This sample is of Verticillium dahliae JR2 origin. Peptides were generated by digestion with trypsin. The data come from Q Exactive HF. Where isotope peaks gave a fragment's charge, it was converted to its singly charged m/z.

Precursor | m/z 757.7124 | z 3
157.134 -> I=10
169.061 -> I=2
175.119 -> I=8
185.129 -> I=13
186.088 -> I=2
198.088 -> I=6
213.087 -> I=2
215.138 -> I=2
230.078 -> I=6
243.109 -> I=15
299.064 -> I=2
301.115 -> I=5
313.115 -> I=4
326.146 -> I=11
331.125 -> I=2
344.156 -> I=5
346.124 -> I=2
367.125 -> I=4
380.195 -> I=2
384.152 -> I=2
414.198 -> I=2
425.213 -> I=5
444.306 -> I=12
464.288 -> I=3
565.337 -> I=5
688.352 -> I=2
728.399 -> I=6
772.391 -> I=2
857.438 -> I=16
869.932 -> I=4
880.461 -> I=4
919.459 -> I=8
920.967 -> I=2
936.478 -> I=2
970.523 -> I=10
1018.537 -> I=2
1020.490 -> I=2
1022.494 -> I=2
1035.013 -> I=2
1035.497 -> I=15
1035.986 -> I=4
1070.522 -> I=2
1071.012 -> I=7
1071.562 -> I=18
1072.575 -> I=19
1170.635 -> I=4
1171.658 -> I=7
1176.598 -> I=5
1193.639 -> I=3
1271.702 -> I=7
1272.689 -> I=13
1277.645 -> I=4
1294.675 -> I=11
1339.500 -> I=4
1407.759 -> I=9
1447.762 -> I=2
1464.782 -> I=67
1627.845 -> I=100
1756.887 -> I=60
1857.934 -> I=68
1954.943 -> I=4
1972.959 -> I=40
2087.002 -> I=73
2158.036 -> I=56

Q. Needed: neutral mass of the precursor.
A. First m/z − 1.00728, then × 3: 2270.115 Da.

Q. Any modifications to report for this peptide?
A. Negative.

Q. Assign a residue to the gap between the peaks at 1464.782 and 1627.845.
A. Gap of 163.063 observed, consistent with residue mass 163.063 for tyrosine (Y).

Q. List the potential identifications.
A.
1. IANDTEYGLTSAVFTEDLRR (confidence 99%)

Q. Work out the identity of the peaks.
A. [(175.119, "y1"), (444.306, "y3"), (1294.675, "y11"), (1407.759, "y12"), (1464.782, "y13"), (1627.845, "y14"), (1756.887, "y15"), (1857.934, "y16"), (1972.959, "y17"), (2087.002, "y18"), (2158.036, "y19"), (185.129, "b2"), (414.198, "b4"), (772.391, "y6-NH3"), (919.459, "y7-NH3"), (1018.537, "y8-NH3"), (1176.598, "y10-NH3"), (1277.645, "y11-NH3"), (1447.762, "y13-NH3"), (1954.943, "y17-H2O"), (1035.497, "y18-NH3++"), (1070.522, "y19-H2O++"), (1071.012, "y19-NH3++"), (157.134, "a2"), (186.088, "int. AN"), (215.138, "int. LT"), (230.078, "int. ND"), (301.115, "int. AND"), (313.115, "int. NDT-H2O"), (331.125, "int. NDT"), (346.124, "int. DTE")]

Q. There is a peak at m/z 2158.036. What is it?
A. Ion y19 is the peak at m/z 2158.036: the last 19 residues (ANDTEYGLTSAVFTEDLRR), charge 1+.